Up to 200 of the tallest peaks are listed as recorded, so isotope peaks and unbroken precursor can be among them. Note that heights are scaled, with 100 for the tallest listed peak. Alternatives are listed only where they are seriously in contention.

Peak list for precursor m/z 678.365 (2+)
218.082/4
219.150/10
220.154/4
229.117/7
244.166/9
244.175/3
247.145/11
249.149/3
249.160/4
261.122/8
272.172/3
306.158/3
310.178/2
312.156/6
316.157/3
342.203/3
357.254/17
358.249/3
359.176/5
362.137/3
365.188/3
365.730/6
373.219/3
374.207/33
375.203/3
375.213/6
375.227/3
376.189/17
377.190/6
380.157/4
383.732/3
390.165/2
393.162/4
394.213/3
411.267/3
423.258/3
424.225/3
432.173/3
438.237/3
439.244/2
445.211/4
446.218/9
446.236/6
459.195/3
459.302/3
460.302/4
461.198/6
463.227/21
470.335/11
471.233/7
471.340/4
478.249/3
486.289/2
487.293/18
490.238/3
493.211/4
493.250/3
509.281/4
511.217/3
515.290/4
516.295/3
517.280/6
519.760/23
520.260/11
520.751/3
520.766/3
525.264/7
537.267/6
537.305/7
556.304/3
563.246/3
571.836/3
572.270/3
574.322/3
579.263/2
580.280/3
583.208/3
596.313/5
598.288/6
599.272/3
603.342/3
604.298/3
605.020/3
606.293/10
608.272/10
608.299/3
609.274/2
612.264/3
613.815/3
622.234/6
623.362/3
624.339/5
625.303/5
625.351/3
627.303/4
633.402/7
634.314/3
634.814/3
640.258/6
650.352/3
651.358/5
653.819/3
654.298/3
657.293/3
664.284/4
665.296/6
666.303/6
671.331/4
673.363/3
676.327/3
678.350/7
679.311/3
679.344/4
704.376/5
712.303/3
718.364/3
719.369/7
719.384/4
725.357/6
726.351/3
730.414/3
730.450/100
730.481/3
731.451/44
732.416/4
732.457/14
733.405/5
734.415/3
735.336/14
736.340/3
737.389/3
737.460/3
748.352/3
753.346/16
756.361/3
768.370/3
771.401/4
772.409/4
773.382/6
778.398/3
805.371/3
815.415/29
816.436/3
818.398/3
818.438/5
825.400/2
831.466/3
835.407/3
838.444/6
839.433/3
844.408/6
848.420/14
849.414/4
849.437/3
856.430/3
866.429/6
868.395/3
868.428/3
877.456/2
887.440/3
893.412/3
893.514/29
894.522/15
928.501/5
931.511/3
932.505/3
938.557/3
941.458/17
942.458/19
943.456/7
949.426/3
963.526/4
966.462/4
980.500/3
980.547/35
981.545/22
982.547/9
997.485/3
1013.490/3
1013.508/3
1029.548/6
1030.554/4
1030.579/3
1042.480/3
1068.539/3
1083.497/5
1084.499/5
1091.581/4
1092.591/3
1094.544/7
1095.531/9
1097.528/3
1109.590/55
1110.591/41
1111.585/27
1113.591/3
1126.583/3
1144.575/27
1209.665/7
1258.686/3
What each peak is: nothing assigned
Plausible peptides: none found

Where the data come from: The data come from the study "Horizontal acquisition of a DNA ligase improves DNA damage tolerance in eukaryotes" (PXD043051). The sample is from Adineta vaga. The protease here was trypsin. The experiment used timsTOF Pro as its mass spectrometer.